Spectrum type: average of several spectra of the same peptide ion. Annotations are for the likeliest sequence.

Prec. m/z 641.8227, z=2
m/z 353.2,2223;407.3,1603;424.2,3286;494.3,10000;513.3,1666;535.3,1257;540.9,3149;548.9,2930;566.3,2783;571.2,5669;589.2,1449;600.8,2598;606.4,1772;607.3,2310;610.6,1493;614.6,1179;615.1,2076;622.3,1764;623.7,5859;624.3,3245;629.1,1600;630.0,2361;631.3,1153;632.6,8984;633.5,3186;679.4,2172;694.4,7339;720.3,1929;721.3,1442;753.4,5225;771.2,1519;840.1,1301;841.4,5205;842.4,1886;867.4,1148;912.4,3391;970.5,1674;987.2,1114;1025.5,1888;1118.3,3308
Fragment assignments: 407.3 y3 +M(+15.99)LK; 494.3 y4 +S; 607.3 y5 +I; 694.4 y6 +S; 841.4 y7 +M(+15.99); 912.4 y8 +A; 1025.5 y9 +L; 513.3 y9^2; 589.2 b5; 353.2 b3-H2O; 424.2 b4-H2O; 571.2 b5-H2O; 632.6 parent-H2O^2; 842.4 y7+i
Best hit: EQLAM(+15.99)SISM(+15.99)LK
Conf.: 0.99
Close rivals: none
Modifications: oxidation on M5 and oxidation on M9
Share of listed intensity explained: 49%
Source protein: Actin-related protein 2/3 complex subunit 2 (arc2, O14241)
Order not fixed by the main ion series: E1-Q2, M9-K11

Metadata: The specimen is from Schizosaccharomyces pombe. Fragmentation type: CID. MS2 resolution: low (0.5 m/z tolerance).